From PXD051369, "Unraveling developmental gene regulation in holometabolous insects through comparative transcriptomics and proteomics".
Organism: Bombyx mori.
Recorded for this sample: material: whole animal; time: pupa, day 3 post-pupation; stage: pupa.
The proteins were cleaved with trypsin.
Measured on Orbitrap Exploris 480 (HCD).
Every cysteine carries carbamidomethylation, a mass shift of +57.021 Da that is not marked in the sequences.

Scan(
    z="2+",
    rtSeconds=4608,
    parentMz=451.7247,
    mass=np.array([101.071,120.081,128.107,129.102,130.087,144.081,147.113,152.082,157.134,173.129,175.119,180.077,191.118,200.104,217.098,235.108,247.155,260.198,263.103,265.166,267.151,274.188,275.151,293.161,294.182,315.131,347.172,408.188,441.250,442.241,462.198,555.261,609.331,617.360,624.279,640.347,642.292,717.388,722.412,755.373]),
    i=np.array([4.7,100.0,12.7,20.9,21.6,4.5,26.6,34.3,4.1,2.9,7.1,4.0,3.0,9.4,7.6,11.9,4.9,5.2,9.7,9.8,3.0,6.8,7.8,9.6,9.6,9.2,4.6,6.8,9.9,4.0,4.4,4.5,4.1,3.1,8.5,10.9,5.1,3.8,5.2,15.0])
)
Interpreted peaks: 120.081 immonium F | 147.113 y1 | 130.087 y1-NH3 | 129.102 y1-H2O | 755.373 y6 | 235.108 a2 | 640.347 y5 | 441.250 y3 | 263.103 b2 | 294.182 y2 | 200.104 internal-AQ | 315.131 internal-DAQ | 101.071 immonium Q | 347.172 internal-AQF | 462.198 b4
Match: FDAQFFK
Confidence: confident, 99%
PTMs: none; Precursor mass error: +1.6 ppm; Explained intensity: 61%; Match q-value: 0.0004; Residues the ladder does not order: A3-Q4